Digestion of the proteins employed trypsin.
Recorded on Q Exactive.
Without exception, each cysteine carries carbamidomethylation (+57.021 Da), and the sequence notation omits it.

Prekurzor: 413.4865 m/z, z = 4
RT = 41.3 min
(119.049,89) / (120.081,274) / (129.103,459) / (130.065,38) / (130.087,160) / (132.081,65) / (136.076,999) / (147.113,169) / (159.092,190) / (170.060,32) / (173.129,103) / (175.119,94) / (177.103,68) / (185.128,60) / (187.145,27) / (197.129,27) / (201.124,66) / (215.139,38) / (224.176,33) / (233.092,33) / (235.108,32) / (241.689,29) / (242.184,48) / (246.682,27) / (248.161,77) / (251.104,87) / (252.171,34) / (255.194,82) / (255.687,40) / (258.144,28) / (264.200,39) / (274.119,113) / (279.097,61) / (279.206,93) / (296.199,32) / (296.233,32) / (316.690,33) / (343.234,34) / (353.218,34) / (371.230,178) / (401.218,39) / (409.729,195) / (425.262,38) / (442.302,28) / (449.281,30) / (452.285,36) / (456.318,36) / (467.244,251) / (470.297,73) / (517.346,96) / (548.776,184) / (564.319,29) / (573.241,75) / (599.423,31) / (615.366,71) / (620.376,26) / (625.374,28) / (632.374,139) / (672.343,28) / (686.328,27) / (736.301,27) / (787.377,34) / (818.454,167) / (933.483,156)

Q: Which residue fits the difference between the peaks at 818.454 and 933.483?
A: The residue mass of aspartate (D) is 115.027, which matches the gap of 115.029.

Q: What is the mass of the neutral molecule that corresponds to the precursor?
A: 1649.917 Da. Working: subtract the proton mass 1.00728 from the m/z, then multiply by 4.

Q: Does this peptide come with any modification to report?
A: No modification to report.

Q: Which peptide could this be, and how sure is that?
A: IKLTVYDWDRLTK, probability 0.99

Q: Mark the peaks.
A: y1 147.113; y2 248.161; y4 517.346; y5 632.374; y5^2 316.690; y6 818.454; y6^2 409.729; y7 933.483; y7^2 467.244; y8^2 548.776; b2 242.184; b4 456.318; y1-H2O 129.103; y1-NH3 130.087; y3-H2O 343.234; y6-NH3^2 401.218; b2-H2O 224.176; int(TV-CO) 173.129; int(LT-CO) 187.145; int(LT-H2O) 197.129; int(TV) 201.124; int(LT) 215.139; int(YD-CO) 251.104; int(YD) 279.097; int(KLTV) 442.302; int(DWDR) 573.241; imm Y 136.076; imm W 159.092

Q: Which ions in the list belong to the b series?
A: b2 and b4.

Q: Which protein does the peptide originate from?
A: Myoferlin (Myof, Q69ZN7), residues 438 to 450.

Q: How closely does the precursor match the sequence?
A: Calculation gives m/z 413.4858, hence an error of +1.7 ppm.

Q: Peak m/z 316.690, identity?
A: That's y5^2 at m/z 316.690, in other words the last 5 residues (DRLTK), charge 2+.